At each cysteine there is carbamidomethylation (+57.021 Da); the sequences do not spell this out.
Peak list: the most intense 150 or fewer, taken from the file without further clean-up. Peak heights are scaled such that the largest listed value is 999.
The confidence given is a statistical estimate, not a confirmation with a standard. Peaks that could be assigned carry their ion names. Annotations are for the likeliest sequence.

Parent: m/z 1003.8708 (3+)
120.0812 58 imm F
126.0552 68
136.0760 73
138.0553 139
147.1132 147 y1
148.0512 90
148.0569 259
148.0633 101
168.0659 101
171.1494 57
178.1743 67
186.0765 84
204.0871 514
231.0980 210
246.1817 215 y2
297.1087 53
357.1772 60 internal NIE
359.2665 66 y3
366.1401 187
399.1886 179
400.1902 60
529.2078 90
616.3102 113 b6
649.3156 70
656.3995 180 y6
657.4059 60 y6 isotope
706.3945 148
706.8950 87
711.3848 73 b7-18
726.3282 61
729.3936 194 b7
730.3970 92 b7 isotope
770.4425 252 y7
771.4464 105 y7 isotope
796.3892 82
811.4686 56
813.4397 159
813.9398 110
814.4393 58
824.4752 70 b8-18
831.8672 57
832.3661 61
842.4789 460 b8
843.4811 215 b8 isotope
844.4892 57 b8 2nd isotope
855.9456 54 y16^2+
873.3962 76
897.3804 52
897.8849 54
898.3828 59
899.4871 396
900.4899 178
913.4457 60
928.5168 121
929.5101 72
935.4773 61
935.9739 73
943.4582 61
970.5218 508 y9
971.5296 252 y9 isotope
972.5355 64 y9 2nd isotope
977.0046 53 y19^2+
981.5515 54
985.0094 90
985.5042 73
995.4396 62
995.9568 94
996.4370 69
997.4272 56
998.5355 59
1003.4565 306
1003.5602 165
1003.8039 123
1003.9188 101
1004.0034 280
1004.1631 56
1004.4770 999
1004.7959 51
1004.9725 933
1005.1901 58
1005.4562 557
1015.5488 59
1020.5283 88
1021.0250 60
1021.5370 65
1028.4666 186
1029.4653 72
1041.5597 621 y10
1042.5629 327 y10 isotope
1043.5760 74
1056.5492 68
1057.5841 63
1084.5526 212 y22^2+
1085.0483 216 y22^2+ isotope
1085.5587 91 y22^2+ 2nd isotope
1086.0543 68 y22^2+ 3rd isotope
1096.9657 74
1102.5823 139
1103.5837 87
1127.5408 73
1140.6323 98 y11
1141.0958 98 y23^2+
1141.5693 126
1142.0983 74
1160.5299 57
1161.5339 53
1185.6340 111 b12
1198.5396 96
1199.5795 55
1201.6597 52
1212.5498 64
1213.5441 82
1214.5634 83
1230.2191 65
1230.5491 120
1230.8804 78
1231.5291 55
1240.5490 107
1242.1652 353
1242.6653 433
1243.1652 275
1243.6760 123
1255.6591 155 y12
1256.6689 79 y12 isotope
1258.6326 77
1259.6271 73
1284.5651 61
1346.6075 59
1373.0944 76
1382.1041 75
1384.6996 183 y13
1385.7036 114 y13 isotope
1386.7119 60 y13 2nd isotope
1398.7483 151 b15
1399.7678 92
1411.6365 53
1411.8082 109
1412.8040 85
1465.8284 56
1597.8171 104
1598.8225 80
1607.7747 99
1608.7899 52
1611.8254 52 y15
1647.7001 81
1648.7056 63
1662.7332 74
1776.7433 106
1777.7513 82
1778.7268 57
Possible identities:
* SFQGPVLIGSAQGGVNIEDVAAENPEAIVK [90%]
Elemental formula: C132H213N35O45 | Monoisotopic mass: 3008.5455 Da | Precursor mass error: +15.0 ppm | Explained intensity: 30% | Backbone bonds with an ion: 17 of 29 | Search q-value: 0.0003 | Precursor neutral mass: 3008.591 Da

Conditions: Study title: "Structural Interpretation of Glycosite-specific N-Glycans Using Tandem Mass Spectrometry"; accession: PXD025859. Sample details: organism: Mus musculus; material: brain; treatment: sialidase. Digested with trypsin. Acquired on Orbitrap Fusion Lumos with HCD.